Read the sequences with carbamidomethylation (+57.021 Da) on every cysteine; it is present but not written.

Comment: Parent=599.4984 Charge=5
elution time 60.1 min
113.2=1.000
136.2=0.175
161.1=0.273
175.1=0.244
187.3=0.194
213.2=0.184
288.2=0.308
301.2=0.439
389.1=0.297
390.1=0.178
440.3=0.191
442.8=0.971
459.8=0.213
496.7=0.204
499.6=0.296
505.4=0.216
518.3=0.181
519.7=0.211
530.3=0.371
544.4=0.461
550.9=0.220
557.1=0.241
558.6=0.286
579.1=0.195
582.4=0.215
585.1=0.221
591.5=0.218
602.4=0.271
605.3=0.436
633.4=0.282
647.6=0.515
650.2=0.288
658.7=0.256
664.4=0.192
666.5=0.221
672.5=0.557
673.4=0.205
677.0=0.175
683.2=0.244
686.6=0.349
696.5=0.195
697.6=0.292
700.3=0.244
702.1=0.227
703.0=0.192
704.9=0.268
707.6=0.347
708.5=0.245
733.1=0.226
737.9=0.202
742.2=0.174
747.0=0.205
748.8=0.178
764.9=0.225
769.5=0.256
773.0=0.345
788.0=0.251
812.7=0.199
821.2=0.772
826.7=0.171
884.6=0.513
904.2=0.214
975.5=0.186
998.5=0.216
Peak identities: [(175.1, "y1 +R"), (672.5, "y6"), (884.6, "y8 +PD"), (442.8, "y8 2+"), (998.5, "y9 +N"), (707.6, "y13 2+"), (550.9, "y15 3+ +HV"), (605.3, "y16 3+ +Y"), (591.5, "b12 2+"), (161.1, "a2"), (136.2, "immonium Y"), (673.4, "y6 iso1")]
Best match: GMTGEILHVDAGYHVVGMKNPDAPDITR
Assignment confidence: 90%
Modifications: none; Monoisotopic mass: 2992.4535 Da; Error: +0.7 ppm; Share of listed intensity explained: 24%; Cleavages seen: 7 of 27; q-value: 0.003; Source protein: Enoyl-[acyl-carrier-protein] reductase [NADH] (Mchl_4661, B7KQ42); Taxon: Methylorubrum extorquens; Measured neutral mass: 2992.456 Da; Order taken from the database: G1-G12, H14-V15, V16-K19, P21-D22, A23-T27

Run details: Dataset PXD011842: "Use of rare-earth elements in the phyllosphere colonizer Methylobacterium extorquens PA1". The sample originates from Methylorubrum extorquens PA1. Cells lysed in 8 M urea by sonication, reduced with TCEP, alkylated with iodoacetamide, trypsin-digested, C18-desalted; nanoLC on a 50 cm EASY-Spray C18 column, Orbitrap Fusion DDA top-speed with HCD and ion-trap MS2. Conditions of this sample: strain: PA1; material: bacterial cells. The sample was digested using trypsin. Instrument: Orbitrap Fusion (fragmentation by HCD). Fragment m/z values are accurate only to about 0.5.